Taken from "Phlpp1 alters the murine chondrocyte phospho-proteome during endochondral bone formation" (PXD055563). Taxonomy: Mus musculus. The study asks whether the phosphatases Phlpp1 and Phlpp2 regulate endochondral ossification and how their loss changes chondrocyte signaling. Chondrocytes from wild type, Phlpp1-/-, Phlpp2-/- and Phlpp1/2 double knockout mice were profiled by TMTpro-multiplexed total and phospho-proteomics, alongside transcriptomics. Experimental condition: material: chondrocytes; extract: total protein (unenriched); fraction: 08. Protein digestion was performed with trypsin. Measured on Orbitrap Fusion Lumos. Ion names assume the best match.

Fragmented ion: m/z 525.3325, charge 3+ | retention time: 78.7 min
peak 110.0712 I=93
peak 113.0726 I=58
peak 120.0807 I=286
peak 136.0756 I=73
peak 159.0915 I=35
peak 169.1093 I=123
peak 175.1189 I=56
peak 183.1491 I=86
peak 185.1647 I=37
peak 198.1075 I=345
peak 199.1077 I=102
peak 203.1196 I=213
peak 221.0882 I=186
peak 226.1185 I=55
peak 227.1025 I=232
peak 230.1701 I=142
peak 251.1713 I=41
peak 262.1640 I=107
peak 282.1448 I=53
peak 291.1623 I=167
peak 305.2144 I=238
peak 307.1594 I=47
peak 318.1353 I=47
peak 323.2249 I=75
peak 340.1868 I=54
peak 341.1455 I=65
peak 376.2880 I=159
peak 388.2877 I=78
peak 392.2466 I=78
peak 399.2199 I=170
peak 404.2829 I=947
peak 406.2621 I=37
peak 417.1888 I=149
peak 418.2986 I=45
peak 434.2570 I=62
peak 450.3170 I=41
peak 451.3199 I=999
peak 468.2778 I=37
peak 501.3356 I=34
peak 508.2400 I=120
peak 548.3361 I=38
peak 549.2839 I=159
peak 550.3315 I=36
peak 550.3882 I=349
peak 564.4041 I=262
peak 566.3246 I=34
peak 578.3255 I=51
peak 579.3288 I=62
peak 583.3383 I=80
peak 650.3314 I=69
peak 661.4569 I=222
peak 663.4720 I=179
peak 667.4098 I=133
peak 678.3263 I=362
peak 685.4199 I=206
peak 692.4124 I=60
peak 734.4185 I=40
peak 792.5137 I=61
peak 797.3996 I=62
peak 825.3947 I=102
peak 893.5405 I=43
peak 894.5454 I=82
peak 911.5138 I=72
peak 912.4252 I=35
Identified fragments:
m/z 451.3199: y_1 +K[+304.2071]
m/z 550.3882: y_2 +V
m/z 663.4720: y_3 +L
m/z 792.5137: y_4 +E
m/z 404.2829: b_1 +[+304.2071]-V
m/z 501.3356: b_2 +P
m/z 685.4199: b_4 +PS
m/z 911.5138: b_6 +PE
m/z 667.4098: b_4-H2O
m/z 376.2880: a_1
m/z 282.1448: internal PPS
m/z 340.1868: internal PEL
m/z 508.2400: internal PPSPE
m/z 305.2144: tag ion
Proposed peptide: [+304.2071]-VPPSPELVK[+304.2071]
Confidence in the match: 99%
Elemental formula: C61[13C]14H126N12[15N]4O19
Monoisotopic mass: 1572.9736 Da
Backbone bonds with an ion: 7 of 8
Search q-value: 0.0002
Protein: Symplekin (Sympk, Q80X82)
Protein's organism: Mus musculus